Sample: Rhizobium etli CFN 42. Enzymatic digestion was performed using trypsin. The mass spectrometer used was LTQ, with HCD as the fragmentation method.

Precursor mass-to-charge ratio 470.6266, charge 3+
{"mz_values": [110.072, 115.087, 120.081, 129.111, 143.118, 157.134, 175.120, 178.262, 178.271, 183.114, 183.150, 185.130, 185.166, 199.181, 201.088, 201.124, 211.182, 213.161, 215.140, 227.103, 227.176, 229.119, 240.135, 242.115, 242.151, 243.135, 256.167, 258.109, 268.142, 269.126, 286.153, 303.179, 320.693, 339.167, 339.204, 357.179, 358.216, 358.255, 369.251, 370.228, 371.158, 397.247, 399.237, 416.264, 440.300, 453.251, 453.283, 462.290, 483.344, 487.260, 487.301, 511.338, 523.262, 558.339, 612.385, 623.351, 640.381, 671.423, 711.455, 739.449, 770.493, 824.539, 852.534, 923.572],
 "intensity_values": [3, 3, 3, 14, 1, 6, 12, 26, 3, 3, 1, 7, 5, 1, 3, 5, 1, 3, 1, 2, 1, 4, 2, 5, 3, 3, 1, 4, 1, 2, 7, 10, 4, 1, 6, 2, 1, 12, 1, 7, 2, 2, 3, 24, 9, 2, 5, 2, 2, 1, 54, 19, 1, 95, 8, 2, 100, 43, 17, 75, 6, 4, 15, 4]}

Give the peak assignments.
b6 640.381 | y5 558.339 | b7 739.449 | y4 487.301 | y6 671.423 | y3 416.264 | b5 511.338 | a7 711.455 | b8 852.534 | y1 175.120 | y2 303.179 | b4 440.300 | a6 612.385 | b7(2+) 370.228 | y2-NH3 286.153 | int LA 185.130 | y7 770.493 | int LA-CO 157.134 | int VL-CO 185.166 | b9-H2O(2+) 453.283 | int EV-CO 201.124 | b9 923.572 | int EV 229.119 | a8 824.539 | b6(2+) 320.693 | int AE 201.088 | int LQ 242.151 | int VL 213.161 | y3-NH3 399.237 | a5 483.344 | b9(2+) 462.290 | b6-NH3 623.351 | int LL 227.176 | int LAA 256.167 | int LAAL 369.251 | int LL-CO 199.181

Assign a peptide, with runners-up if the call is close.
RGLLAEVLAALQR
Probability correct: 0.99
Alternative assignments: none